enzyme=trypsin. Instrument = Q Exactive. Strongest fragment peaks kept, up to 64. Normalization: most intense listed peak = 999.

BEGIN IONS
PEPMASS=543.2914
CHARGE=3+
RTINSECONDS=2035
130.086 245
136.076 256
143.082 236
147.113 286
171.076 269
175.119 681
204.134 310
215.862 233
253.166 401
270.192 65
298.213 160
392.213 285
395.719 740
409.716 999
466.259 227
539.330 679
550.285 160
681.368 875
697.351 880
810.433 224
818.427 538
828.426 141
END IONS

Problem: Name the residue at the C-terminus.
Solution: That is lysine (K).

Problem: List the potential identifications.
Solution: IRPGQEHIFSASTGK, 99%

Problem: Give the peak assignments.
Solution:
- y1, 147.11
- y2, 204.13
- y4, 392.21
- y6, 550.29
- y7, 697.35
- y8, 810.43
- b2, 270.19
- b6, 681.37
- b7, 818.43
- b7²⁺, 409.72
- b8²⁺, 466.26
- y1-NH3, 130.09
- b2-NH3, 253.17
- b3-H2O²⁺, 175.12

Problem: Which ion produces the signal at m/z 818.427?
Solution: The peak at m/z 818.427 comes from b7, that is, the first 7 residues (IRPGQEH), charge 1+.